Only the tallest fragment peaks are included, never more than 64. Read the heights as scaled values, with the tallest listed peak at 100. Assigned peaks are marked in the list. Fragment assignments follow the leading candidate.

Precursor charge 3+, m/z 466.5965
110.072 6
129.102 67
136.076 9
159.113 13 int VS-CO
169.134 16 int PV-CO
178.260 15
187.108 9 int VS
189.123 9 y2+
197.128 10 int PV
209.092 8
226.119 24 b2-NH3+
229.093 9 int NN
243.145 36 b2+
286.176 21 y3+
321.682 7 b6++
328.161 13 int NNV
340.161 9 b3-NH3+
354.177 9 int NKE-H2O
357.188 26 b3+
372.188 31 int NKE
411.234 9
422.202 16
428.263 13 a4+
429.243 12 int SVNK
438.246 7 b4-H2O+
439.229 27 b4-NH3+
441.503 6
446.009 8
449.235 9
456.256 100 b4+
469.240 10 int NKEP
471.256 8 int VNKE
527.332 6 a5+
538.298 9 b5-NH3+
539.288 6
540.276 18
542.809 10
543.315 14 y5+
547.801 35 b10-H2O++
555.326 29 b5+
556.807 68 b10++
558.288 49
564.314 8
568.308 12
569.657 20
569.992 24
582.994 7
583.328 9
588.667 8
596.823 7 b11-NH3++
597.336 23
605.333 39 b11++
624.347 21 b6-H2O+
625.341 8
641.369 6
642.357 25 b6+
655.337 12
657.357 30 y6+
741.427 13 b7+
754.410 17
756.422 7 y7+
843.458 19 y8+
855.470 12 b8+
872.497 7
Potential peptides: {"KNNVVSVNKEPVA": "confident"}
Elemental formula: C60H104N18O20 | Theoretical neutral mass: 1396.7674 Da | Error: +0.2 ppm | Cleavages seen: 9 of 12 | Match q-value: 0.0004 | Organism: Homo sapiens | Neutral mass: 1396.768 Da

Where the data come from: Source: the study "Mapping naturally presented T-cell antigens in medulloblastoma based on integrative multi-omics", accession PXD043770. Organism: Homo sapiens. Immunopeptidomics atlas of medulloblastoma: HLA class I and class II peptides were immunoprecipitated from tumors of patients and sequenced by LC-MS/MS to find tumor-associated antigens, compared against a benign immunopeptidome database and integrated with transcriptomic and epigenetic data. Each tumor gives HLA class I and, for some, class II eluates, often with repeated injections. Sample details: material: brain tumor tissue; clinical group: medulloblastoma; extract: HLA class II immunoprecipitation (Tü39 and L243). The analysis was done without digesting the sample with a protease. Instrument: Orbitrap Fusion Lumos; fragmentation: HCD.